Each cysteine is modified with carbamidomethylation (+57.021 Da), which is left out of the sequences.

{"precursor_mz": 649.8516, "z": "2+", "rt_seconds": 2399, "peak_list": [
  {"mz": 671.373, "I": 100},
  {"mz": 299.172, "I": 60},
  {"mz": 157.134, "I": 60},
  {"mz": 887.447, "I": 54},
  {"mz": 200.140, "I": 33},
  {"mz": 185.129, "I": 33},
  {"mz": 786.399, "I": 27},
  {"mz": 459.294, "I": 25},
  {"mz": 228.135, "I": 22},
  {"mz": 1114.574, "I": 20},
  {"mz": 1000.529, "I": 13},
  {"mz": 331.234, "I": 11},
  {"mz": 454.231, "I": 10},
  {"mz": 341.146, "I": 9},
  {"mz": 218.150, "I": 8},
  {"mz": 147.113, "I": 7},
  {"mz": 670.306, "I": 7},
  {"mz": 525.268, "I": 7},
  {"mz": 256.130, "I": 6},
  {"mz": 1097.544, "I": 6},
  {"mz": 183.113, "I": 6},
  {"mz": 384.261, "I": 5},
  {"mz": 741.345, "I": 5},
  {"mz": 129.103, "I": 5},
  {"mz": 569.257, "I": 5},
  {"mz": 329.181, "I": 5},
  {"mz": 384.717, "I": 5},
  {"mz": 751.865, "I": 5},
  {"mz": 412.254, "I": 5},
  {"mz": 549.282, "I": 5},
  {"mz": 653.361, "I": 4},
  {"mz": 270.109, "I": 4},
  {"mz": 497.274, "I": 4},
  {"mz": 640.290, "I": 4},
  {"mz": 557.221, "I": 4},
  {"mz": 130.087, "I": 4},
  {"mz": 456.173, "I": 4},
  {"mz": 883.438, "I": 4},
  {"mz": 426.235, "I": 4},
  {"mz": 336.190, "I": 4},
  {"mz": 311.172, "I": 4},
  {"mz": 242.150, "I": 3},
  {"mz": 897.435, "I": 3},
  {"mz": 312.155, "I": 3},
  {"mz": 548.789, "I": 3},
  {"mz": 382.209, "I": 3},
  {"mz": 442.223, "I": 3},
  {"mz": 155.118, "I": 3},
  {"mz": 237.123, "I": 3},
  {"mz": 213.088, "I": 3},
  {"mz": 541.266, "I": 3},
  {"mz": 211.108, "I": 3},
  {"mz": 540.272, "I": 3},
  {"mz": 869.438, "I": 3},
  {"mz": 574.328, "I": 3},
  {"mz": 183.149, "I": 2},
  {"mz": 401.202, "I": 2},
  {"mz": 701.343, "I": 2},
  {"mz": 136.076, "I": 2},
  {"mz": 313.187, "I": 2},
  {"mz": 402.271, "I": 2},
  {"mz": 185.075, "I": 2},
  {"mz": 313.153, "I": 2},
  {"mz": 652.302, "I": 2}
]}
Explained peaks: 147.11: y_1, 218.15: y_2, 331.23: y_3, 402.27: y_4, 459.29: y_5, 671.37: y_7, 336.19: y_7²⁺, 786.40: y_8, 887.45: y_9, 1000.53: y_10, 1114.57: y_11, 185.13: b_2, 299.17: b_3, 412.25: b_4, 897.44: b_9, 129.10: y_1-H2O, 130.09: y_1-NH3, 200.14: y_2-H2O, 384.26: y_4-H2O, 653.36: y_7-H2O, 869.44: y_9-H2O, 1097.54: y_11-NH3, 548.79: y_11-H2O²⁺, 549.28: y_11-NH3²⁺, 157.13: a_2, 213.09: int. DP, 228.14: int. IN, 242.15: int. GAL, 270.11: int. PDG, 311.17: int. NLT-H2O, 313.19: int. GALA, 329.18: int. NLT, 341.15: int. PDGA, 454.23: int. PDGAL, 525.27: int. PDGALA
Sequence: AINLTDPDGALAK
ID confidence: confident
Modifications: none
Precursor error: +0.7 ppm
Share of listed intensity explained: 85%
Cleavages seen: 10 of 12
From protein: Dynactin subunit 2 (DCTN2, Q13561)
Residues: 163-175
Taxon: Homo sapiens
Measured neutral mass: 1297.689 Da
Residues the ladder does not order: A1-I2, P7-D8

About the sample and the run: The material is from Homo sapiens. Method used for fragmentation: HCD.